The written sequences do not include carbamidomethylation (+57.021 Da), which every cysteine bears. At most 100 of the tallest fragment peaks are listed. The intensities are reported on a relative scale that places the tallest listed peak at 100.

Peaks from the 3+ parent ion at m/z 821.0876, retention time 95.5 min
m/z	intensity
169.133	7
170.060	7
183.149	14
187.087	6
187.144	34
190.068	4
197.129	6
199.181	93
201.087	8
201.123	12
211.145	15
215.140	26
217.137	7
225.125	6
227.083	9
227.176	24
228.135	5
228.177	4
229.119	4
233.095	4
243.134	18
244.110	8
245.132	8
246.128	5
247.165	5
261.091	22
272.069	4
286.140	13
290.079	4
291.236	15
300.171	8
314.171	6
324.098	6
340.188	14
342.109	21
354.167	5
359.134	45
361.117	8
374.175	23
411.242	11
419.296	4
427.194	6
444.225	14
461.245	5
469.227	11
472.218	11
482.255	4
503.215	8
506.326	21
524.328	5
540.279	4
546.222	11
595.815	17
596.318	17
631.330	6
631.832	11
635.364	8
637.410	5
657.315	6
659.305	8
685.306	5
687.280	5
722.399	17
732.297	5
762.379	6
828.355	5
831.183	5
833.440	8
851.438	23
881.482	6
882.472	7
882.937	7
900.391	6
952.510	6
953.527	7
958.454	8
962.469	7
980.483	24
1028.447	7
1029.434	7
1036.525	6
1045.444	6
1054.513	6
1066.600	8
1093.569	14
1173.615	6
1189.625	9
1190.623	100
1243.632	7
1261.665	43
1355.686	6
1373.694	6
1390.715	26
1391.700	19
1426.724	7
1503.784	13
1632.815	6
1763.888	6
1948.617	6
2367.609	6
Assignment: LLWGDIMELEAPLEESESQK[+8.0142]K[+8.0142] [confident]
Molecular formula: C96[13C]12H173N21[15N]4O37S | Precursor error: -0.8 ppm | Intensity explained: 68% | Bonds covered: 15 of 20 | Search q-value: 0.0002 | Source protein: ATP-dependent RNA helicase DDX50 (DDX50, Q9BQ39) | Position in protein: 5-25 | Organism: Homo sapiens | Precursor neutral mass: 2460.241 Da
Ion assignments: [(1190.62, "y10"), (199.18, "a2"), (359.13, "internal WGD"), (1261.67, "y11"), (1390.72, "y12"), (215.14, "internal EL-CO"), (980.48, "y8"), (227.18, "b2"), (374.18, "internal IME"), (851.44, "y7"), (261.09, "internal ME"), (506.33, "y4"), (243.13, "internal EL"), (596.32, "y10++ M+1"), (722.40, "y6"), (595.82, "y10++"), (211.15, "internal PL"), (291.24, "y2"), (340.19, "internal PLE"), (1093.57, "y9"), (183.15, "internal PL-CO"), (286.14, "internal GDI"), (1503.78, "y13"), (201.12, "internal DI-CO"), (472.22, "internal LWGD"), (469.23, "internal PLEE"), (245.13, "internal IM"), (201.09, "internal EA"), (958.45, "b8"), (300.17, "internal LW"), (635.36, "y5"), (244.11, "internal WG"), (503.22, "internal MELE"), (833.44, "y7-H2O"), (962.47, "y8-H2O"), (217.14, "internal IM-CO"), (1243.63, "y11-H2O"), (1173.62, "y10-NH3"), (314.17, "internal LEA"), (1632.82, "y14"), (1373.69, "y12-NH3"), (631.33, "y11++"), (1763.89, "y15"), (225.13, "internal EL-H2O"), (685.31, "internal PLEESE"), (229.12, "internal DI"), (419.30, "y3"), (233.10, "internal ME-CO")]

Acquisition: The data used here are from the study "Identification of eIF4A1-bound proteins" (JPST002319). Biological source: Homo sapiens. The sample: strain: HEK293; material: cells; extract: streptavidin pulldown; silac mix: light naive cells vs heavy SBP-tagged eIF4A1-expressing cells. Protein cleavage by trypsin. Acquired on Q Exactive.